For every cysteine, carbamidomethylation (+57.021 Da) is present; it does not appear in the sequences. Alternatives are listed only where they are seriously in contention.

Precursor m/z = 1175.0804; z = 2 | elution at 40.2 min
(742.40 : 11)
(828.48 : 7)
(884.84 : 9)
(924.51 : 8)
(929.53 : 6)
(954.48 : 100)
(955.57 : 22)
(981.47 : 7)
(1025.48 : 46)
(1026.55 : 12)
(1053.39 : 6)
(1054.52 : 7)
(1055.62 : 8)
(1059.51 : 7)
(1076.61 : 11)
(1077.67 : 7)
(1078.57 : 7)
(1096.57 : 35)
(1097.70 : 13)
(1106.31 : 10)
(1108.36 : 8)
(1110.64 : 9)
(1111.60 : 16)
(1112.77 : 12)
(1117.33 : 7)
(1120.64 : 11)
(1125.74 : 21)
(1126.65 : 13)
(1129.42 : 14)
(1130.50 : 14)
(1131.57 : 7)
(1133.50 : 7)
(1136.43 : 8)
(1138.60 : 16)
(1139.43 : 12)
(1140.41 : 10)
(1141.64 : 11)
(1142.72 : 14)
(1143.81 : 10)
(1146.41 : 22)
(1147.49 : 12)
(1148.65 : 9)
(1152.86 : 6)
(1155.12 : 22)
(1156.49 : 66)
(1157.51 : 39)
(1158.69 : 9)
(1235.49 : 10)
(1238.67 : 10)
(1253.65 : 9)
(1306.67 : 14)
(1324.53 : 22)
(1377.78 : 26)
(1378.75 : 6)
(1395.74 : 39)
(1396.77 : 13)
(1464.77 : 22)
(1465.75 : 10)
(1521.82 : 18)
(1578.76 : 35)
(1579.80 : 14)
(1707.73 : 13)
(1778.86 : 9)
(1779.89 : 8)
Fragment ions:
mz,ion
742.40,y7
828.48,b9
954.48,y9
955.57,y9 13C
1025.48,y10
1026.55,y10 13C
1054.52,y22++
1096.57,y11
1097.70,y11 13C
1111.60,b12
1112.77,b12 13C
1125.74,y24++
1235.49,b14-H2O
1238.67,y13
1253.65,b14
1306.67,b15-H2O
1324.53,b15
1377.78,b16-H2O
1378.75,b16-H2O 13C
1395.74,b16
1396.77,b16 13C
1464.77,y15
1465.75,y15 13C
1521.82,y16
1578.76,y17
1579.80,y17 13C
1707.73,y18
1778.86,y19
1779.89,y19 13C
Match: VAAETVAEGGPEAAAAPDGELQAPK (99%)
Mods: none | Monoisotopic mass: 2348.1496 Da | Error: -1.4 ppm | Intensity explained: 57% | Cleavages seen: 12 of 24 | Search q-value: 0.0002 | Neutral mass: 2348.146 Da

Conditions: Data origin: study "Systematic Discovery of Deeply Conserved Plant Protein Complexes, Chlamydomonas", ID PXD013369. Species of origin: Chlamydomonas reinhardtii. Recorded for this sample: run type: fraction series; material: whole cells; fraction: 50. Protein digestion was performed with trypsin. Fragment ions were generated by CID. Low-resolution MS/MS; allow 0.5 m/z on fragment masses.